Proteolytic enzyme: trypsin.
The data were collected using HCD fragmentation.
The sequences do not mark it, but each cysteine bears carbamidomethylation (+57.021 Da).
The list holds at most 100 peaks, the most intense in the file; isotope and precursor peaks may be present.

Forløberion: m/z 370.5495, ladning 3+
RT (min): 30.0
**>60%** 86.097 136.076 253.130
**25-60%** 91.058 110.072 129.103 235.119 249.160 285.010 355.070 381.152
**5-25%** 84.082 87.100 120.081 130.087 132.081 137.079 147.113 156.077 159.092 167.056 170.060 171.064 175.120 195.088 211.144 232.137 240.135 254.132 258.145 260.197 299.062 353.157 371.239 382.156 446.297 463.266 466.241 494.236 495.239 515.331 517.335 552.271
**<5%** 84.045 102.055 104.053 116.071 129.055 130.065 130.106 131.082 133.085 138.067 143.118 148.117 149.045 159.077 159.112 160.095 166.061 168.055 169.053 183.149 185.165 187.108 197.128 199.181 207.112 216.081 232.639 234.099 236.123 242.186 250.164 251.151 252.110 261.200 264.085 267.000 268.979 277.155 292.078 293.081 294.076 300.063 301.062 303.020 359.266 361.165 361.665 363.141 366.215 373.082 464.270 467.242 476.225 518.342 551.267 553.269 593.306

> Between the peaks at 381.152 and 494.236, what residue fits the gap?
Gap of 113.084 observed, consistent with residue mass 113.084 for leucine or isoleucine (L/I).

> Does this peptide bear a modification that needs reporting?
None.

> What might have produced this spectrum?
HGGELVASVLK
Match probability: 0.99

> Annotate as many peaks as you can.
86.10: L/I immonium
129.10: y1-H2O+
110.07: H immonium
381.15: b4+
494.24: b5+
147.11: y1+
260.20: y2+
84.08: K-NH3 immonium
517.34: y5+
130.09: y1-NH3+
240.14: int VAS-H2O
195.09: b2+
466.24: a5+
446.30: y4+
495.24: b5+ iso1
258.15: int VAS
353.16: a4+
87.10: L/I immonium iso1
382.16: b4+ iso1
252.11: b3+
261.20: y2+ iso1
593.31: b6+
84.05: E-H2O immonium
234.10: b3-H2O+
359.27: y3+
242.19: y2-H2O+
518.34: y5+ iso1
467.24: a5+ iso1
148.12: y1+ iso1
476.23: b5-H2O+
130.11: y1-H2O+ iso1
102.06: E immonium
363.14: b4-H2O+

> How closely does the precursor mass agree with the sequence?
Error in ppm: +2.4 (calculated m/z 370.5486).

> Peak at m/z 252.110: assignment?
m/z 252.110 = b3+; the first 3 residues (HGG), charge 1+.